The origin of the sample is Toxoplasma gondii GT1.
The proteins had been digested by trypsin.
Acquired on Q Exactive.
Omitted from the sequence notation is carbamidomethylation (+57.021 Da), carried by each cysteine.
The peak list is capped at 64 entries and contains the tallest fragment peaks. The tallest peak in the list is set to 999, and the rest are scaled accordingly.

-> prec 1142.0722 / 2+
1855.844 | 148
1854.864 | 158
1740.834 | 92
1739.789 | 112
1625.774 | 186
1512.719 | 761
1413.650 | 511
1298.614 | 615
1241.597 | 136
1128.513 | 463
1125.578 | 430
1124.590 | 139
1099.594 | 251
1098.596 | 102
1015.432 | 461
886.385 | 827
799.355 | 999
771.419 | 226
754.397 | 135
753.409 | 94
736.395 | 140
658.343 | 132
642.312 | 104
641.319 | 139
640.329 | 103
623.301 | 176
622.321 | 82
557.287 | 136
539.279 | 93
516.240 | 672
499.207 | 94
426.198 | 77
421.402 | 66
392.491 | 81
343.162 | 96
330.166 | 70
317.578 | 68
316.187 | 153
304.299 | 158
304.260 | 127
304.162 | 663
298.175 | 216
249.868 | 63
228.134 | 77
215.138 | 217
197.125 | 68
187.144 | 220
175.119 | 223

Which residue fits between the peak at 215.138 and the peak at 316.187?
The observed gap, 101.049, agrees with the residue mass of threonine (T), 101.048.

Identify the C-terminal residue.
Arginine [R].

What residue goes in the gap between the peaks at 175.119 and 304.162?
Observed difference: 129.043. Matching residue: glutamate (E). Residue mass: 129.043.

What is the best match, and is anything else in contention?
- TLTIDNIVDGLLESPGEPDER - 0.99

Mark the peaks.
175.119,y1 +R
304.162,y2 +E
516.240,y4 +PD
799.355,y7 +PGE
886.385,y8 +S
1015.432,y9 +E
1128.513,y10 +L
1241.597,y11 +L
1298.614,y12 +G
1413.650,y13 +D
1512.719,y14 +V
1625.774,y15 +I
1854.864,y17 +DN
215.138,b2 +TL
316.187,b3 +T
658.343,b6 +IDN
771.419,b7 +I
499.207,y4-NH3
197.125,b2-H2O
298.175,b3-H2O
640.329,b6-H2O
641.319,b6-NH3
753.409,b7-H2O
754.397,b7-NH3
187.144,a2
228.134,internal NI
330.166,internal TID
343.162,internal IDN

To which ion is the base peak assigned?
The m/z 799.355 peak is y7, meaning the last 7 residues (PGEPDER), charge 1+.